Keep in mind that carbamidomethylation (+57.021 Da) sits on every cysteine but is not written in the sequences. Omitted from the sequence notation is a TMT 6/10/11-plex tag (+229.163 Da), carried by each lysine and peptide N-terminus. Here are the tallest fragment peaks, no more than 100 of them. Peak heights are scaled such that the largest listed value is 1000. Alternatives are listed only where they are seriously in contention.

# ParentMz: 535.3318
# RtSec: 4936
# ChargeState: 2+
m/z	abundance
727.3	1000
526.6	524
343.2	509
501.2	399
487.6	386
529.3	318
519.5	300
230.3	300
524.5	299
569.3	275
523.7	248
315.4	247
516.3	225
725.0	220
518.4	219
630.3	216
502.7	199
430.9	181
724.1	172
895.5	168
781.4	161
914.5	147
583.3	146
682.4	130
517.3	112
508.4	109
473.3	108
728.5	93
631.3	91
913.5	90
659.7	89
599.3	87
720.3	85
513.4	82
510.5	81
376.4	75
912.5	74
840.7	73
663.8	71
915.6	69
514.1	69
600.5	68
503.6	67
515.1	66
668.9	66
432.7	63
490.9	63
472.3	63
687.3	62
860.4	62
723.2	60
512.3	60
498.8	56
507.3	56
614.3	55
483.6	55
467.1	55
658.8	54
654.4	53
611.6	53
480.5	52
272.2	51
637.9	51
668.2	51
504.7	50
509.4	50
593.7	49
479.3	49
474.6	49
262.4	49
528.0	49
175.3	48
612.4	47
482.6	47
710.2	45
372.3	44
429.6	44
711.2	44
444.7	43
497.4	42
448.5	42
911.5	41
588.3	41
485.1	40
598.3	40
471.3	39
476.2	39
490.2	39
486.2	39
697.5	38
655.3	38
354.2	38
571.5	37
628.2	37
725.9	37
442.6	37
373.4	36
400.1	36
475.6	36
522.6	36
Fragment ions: b1+ 343.2, y4+ 501.2, parent-H2O++ 526.6, b3+ 569.3, y5-H2O+ 612.4, y5+ 630.3, y5+ 13C 631.3, b4+ 682.4, y6+ 727.3, y6+ 13C 728.5, b5+ 781.4, b6+ 895.5
Peptide call: LPEIVNR
Estimated probability: 99%
Other possibilities: none found
Elemental formula: C45[13C]4H85N12[15N]O13
Theoretical neutral mass: 1068.6494 Da
Error: -0.4 ppm
Backbone bonds with an ion: 6 of 6
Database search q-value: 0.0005
Protein match: Hydroxylamine reductase (PAPYR_368, A0ABQ8UW65)
Residues: 782-788
Species: Paratrimastix pyriformis
Observed mass: 1068.649 Da
Residues the ladder does not order: none

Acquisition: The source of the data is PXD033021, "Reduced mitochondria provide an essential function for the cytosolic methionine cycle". Origin (species): Paratrimastix pyriformis. Sample conditions: material: cells; tmt channels: differential centrifugation subcellular fractions (LOPIT). The digestion used trypsin. Spectra were recorded on Orbitrap Fusion using CID fragmentation. Fragment tolerance: 0.5 m/z.